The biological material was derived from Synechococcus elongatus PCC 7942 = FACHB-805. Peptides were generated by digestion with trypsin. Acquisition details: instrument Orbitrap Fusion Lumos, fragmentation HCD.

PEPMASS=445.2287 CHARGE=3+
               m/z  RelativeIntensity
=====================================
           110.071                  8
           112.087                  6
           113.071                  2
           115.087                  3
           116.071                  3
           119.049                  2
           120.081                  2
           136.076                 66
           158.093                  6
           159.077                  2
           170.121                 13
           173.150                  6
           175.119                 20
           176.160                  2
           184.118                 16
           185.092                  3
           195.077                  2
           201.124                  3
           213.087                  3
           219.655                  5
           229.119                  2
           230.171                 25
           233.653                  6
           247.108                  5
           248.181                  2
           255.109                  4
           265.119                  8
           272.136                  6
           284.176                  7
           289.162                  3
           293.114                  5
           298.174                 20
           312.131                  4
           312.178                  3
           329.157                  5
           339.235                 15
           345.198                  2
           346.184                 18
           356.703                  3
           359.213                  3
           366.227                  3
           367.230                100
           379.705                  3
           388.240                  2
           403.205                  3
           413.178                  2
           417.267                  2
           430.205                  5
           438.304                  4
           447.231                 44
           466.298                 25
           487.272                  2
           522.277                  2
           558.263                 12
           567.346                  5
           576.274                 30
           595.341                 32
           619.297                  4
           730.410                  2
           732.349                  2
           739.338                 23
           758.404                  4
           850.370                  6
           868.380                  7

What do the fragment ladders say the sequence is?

The 3+ precursor at m/z 445.2287 corresponds to a neutral mass of 1332.664 Da.

y series, read from the C-terminus, beginning at water plus a proton (19.018):
y1 175.119: +156.101 = R
y2 289.162: +114.043 = N
y3 346.184: +57.022 = G
y4 447.231: +101.047 = T
y5 576.274: +129.043 = E
y6 739.338: +163.064 = Y
y7 868.380: +129.042 = E
Subtracting the last y ion from MH+: 465.29 = a gap (could be H + V, after taking off the terminal +229.16, in either order)

b ladder, read from the N-terminal end, beginning with a proton (1.007):
b1 367.230: +366.223 = H with the terminal +229.16
b2 466.298: +99.068 = V
b3 595.341: +129.043 = E
b4 758.404: +163.063 = Y

Matched to (tmt)-HVEYETGNR, 1332.663 Da calc.

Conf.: 0.99
What each peak is: 175.119 = y1+ | 289.162 = y2+ | 346.184 = y3+ | 447.231 = y4+ | 576.274 = y5+ | 739.338 = y6+ | 868.380 = y7+ | 367.230 = b1+ | 184.118 = b1++ | 466.298 = b2+ | 233.653 = b2++ | 595.341 = b3+ | 298.174 = b3++ | 758.404 = b4+ | 379.705 = b4++ | 158.093 = y1-NH3+ | 272.136 = y2-NH3+ | 329.157 = y3-NH3+ | 430.205 = y4-NH3+ | 558.263 = y5-H2O+ | 850.370 = y7-H2O+ | 339.235 = a1+ | 438.304 = a2+ | 567.346 = a3+ | 730.410 = a4+ | 159.077 = internal TG | 201.124 = internal VE-CO | 229.119 = internal VE | 265.119 = internal EY-CO | 293.114 = internal EY | 110.071 = Imm-H | 112.087 = Imm-R-NH3 | 136.076 = Imm-Y | 230.171 = tag ion